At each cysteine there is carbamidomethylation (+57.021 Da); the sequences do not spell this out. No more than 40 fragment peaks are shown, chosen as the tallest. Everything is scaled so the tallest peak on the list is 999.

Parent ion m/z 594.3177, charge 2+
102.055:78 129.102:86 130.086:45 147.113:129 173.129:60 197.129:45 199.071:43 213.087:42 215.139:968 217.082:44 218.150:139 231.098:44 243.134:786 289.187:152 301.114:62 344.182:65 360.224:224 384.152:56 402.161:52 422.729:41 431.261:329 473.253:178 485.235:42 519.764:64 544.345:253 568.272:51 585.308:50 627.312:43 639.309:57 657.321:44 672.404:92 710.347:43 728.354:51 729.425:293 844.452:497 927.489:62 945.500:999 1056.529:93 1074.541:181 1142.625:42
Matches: {"IETN[+0.9840]GQLAAAAK": "99%"}
Molecular formula: C50H86N14O19; Intensity explained: 91%; Cleavages seen: 11 of 11; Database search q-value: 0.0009; Stretches of unproven order: none
Fragment ions:
E immonium	102.055
y(1)-H2O	129.102
y(1)-NH3	130.086
y(1)	147.113
int TN[+0.9840]-H2O	199.071
int ET-H2O	213.087
a(2)	215.139
int TN[+0.9840]	217.082
y(2)	218.150
int ET	231.098
b(2)	243.134
y(3)	289.187
int N[+0.9840]GQ	301.114
b(3)	344.182
y(4)	360.224
int TN[+0.9840]GQ	402.161
y(9)++	422.729
y(5)	431.261
y(10)++	473.253
y(6)	544.345
precursor-H2O++	585.308
y(7)	672.404
y(8)	729.425
y(9)	844.452
y(10)-H2O	927.489
y(10)	945.500
y(11)-H2O	1056.529
y(11)	1074.541

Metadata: Organisms in this study: Homo sapiens and Mycobacterium tuberculosis H37Rv. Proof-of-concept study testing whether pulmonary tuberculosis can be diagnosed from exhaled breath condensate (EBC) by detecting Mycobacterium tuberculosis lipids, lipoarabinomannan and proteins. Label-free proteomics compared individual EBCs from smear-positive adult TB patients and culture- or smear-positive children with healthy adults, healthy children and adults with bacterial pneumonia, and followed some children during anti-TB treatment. Sample conditions: material: exhaled breath condensate; extract: total protein, trypsin digest. The peptides come from proteins digested with trypsin. The instrument in this experiment was Q Exactive HF-X.